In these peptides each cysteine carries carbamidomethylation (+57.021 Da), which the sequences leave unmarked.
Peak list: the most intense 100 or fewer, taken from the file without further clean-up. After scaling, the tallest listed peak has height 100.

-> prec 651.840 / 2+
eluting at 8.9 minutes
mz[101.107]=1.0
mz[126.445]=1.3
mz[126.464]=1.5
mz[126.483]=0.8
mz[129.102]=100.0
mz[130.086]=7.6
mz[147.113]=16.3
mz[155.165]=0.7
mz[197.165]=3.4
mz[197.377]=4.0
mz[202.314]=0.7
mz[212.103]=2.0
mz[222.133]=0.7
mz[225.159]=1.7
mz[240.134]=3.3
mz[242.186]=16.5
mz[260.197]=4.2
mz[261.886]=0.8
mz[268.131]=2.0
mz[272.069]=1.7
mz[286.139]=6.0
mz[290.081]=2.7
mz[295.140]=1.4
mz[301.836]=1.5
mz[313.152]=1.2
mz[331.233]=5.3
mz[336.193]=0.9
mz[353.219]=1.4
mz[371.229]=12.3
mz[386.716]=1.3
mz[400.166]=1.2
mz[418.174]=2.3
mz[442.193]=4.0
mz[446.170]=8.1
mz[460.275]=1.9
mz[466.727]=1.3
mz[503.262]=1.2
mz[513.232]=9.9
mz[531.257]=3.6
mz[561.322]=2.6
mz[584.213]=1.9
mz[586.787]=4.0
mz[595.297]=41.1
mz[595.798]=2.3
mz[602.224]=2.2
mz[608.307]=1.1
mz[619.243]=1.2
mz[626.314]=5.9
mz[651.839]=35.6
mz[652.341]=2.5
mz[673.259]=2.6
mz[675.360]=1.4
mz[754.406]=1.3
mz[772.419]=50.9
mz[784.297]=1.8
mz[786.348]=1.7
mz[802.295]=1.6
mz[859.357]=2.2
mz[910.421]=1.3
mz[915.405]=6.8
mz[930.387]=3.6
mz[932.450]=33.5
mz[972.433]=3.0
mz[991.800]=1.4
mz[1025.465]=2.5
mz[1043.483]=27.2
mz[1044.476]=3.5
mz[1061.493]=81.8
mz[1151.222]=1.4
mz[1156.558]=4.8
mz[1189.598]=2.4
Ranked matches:
- IKECPNTEAIK	secure, 99%
PTMs: only the fixed ones; Molecular formula: C55H95N15O19S; Bond coverage: 10 of 10; Species: Sordaria macrospora; Order not fixed by the main ion series: none
Interpreted peaks:
mz,ion
101.107,Imm-K
129.102,y1-18
130.086,y1-17
147.113,y1
212.103,internal PN
225.159,b2-17
242.186,b2
260.197,y2
272.069,internal EC-18
290.081,internal EC
295.140,internal PNT-18
313.152,internal PNT
331.233,y3
353.219,b3-18
371.229,b3
386.716,y7^2+
400.166,internal KEC-18
418.174,internal KEC
442.193,internal PNTE
460.275,y4
466.727,y8^2+
503.262,a4
513.232,internal PNTEA
531.257,b4
561.322,y5
586.787,y10-17^2+
595.297,y10^2+
595.798,y10^2+ M+1
626.314,internal PNTEAI
651.839,parent^2+
652.341,parent^2+ M+1
675.360,y6
754.406,y7-18
772.419,y7
932.450,y8
1025.465,b9-18
1043.483,b9
1061.493,y9
1156.558,b10
1189.598,y10

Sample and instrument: The origin of the sample is Sordaria macrospora. Recorded for this sample: strain: R19027 (wild type); genotype: wild type; genome: PRJNA391581; material: mycelium; time: 7 days; medium: BMM liquid medium; method: trypsin digestion, pH 8. The proteins were cleaved with trypsin.